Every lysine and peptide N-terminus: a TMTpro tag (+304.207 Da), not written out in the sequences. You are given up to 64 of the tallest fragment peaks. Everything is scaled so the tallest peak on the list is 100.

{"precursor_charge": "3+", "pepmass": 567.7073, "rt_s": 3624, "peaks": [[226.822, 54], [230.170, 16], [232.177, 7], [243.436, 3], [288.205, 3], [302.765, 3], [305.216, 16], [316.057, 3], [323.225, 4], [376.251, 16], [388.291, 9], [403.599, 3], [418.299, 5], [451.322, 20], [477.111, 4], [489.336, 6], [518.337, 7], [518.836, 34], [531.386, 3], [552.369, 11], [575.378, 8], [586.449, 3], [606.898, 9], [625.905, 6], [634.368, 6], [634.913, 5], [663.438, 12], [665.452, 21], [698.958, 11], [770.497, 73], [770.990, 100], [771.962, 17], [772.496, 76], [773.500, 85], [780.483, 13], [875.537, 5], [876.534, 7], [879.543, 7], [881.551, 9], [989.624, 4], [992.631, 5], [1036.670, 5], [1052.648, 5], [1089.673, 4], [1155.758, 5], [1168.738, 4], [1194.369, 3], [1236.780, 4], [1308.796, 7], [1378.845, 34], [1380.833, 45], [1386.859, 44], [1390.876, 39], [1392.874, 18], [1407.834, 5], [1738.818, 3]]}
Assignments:
451.322: y1 +K
552.369: y2 +T
665.452: y3 +L
780.483: y4 +D
606.898: y5(2+) +K
663.438: y6(2+) +L
376.251: b1 +A
489.336: b2 +L
1036.670: b4 +KD
518.836: b4(2+)
575.378: b5(2+) +L
625.905: b6(2+) +T
305.216: whole tag
Ranking:
#1 ALKDLTK, probability 0.99
Molecular formula: C59[13C]21H140N12[15N]6O20; Calculated monoisotopic mass: 1700.1018 Da; Precursor error: -1.0 ppm; Intensity explained: 19%; Bonds covered: 6 of 6; Protein: Putative methyltransferases (Bd3107, Q6MIP4)

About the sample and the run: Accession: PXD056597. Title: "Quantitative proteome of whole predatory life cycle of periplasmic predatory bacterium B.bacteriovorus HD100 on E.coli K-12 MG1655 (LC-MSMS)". Organism of origin: Bdellovibrio bacteriovorus HD100. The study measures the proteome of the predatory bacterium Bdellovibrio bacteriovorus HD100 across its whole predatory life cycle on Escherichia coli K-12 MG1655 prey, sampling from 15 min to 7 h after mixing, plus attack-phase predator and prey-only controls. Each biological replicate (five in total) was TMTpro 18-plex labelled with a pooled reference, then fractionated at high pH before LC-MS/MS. Proteins were digested with trypsin. The instrument was Orbitrap Fusion Lumos.